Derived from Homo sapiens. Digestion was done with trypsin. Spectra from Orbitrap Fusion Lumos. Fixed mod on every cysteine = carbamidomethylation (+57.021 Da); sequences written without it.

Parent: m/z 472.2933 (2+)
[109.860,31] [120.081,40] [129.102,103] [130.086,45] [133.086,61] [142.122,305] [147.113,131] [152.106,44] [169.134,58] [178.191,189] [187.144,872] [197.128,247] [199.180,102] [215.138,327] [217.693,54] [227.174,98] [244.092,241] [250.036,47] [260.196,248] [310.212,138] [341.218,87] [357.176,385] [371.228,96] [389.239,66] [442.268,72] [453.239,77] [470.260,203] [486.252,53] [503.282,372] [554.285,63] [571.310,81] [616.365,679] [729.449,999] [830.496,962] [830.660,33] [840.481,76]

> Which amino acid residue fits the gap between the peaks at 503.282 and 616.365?
The spacing comes out at 113.083. That corresponds to leucine or isoleucine (L/I), residue mass 113.084.

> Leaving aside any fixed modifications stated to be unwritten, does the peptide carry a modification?
None.

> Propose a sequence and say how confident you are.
{"ITLLNELK": "99%"}

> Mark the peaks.
y1 at 147.113 | y2 at 260.196 | y3 at 389.239 | y4 at 503.282 | y5 at 616.365 | y6 at 729.449 | y7 at 830.496 | b2 at 215.138 | y1-H2O at 129.102 | y1-NH3 at 130.086 | y3-H2O at 371.228 | y4-NH3 at 486.252 | b2-H2O at 197.128 | b3-H2O at 310.212 | a2 at 187.144 | internal LL-CO at 199.180 | internal LL at 227.174 | internal NE at 244.092 | internal LLN at 341.218 | internal LNE at 357.176 | internal TLLN at 442.268 | internal LLNE at 470.260

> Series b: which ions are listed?
b2.

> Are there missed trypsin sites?
None were missed.

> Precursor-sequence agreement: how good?
Calc. m/z 472.2948, error -3.1 ppm.